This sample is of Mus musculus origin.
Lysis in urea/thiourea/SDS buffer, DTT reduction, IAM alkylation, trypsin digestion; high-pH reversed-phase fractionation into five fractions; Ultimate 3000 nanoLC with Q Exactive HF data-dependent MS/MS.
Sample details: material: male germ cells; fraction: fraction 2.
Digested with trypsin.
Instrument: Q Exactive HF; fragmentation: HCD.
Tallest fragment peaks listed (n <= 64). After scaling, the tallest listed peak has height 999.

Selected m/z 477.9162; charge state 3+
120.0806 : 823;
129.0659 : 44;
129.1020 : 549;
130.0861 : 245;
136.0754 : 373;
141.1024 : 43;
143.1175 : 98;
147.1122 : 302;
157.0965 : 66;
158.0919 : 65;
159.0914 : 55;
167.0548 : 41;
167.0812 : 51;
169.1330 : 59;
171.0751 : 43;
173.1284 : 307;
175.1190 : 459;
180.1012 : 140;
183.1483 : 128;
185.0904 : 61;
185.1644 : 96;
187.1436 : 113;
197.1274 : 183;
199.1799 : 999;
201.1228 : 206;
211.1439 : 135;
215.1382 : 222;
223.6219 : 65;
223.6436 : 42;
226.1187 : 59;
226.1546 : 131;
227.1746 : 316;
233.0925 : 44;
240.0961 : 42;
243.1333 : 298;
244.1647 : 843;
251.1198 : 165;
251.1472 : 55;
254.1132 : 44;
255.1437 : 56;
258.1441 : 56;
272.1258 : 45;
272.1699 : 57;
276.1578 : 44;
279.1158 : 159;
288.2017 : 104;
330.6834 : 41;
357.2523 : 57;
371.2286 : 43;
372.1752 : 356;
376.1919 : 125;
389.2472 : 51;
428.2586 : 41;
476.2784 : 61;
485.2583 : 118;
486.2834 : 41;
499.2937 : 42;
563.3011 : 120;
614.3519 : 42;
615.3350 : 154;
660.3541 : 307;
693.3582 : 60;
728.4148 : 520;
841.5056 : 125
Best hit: ITSPLMEPSSIEK, high
Molecular formula: C62H106N14O22S | Calculated monoisotopic mass: 1430.7327 Da | Backbone bonds with an ion: 7 of 12 | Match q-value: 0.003 | Protein match: Proteasome subunit alpha type-5 (Psma5, Q9Z2U1) | Location: 54-66
Annotated peaks:
120.0806 : 823 unassigned;
129.0659 : 44 unassigned;
129.1020 : 549 y1-H2O;
130.0861 : 245 y1-NH3;
136.0754 : 373 unassigned;
141.1024 : 43 unassigned;
143.1175 : 98 unassigned;
147.1122 : 302 y1;
157.0965 : 66 unassigned;
158.0919 : 65 unassigned;
159.0914 : 55 unassigned;
167.0548 : 41 unassigned;
167.0812 : 51 unassigned;
169.1330 : 59 unassigned;
171.0751 : 43 unassigned;
173.1284 : 307 unassigned;
175.1190 : 459 unassigned;
180.1012 : 140 unassigned;
183.1483 : 128 unassigned;
185.0904 : 61 unassigned;
185.1644 : 96 unassigned;
187.1436 : 113 a2;
197.1274 : 183 b2-H2O;
199.1799 : 999 unassigned;
201.1228 : 206 unassigned;
211.1439 : 135 unassigned;
215.1382 : 222 b2;
223.6219 : 65 unassigned;
223.6436 : 42 unassigned;
226.1187 : 59 unassigned;
226.1546 : 131 unassigned;
227.1746 : 316 unassigned;
233.0925 : 44 unassigned;
240.0961 : 42 unassigned;
243.1333 : 298 unassigned;
244.1647 : 843 unassigned;
251.1198 : 165 unassigned;
251.1472 : 55 unassigned;
254.1132 : 44 unassigned;
255.1437 : 56 unassigned;
258.1441 : 56 y2-H2O;
272.1258 : 45 unassigned;
272.1699 : 57 unassigned;
276.1578 : 44 y2;
279.1158 : 159 unassigned;
288.2017 : 104 unassigned;
330.6834 : 41 y6²⁺;
357.2523 : 57 unassigned;
371.2286 : 43 y3-H2O;
372.1752 : 356 unassigned;
376.1919 : 125 unassigned;
389.2472 : 51 y3;
428.2586 : 41 unassigned;
476.2784 : 61 y4;
485.2583 : 118 unassigned;
486.2834 : 41 unassigned;
499.2937 : 42 unassigned;
563.3011 : 120 y5;
614.3519 : 42 unassigned;
615.3350 : 154 unassigned;
660.3541 : 307 y6;
693.3582 : 60 unassigned;
728.4148 : 520 unassigned;
841.5056 : 125 unassigned
Probable second peptide in the scan: IIIEELPK (2+, m/z 477.80): b2 227.17, y2 244.16, y3 357.25, y5 615.34, y6 728.41, y7 841.51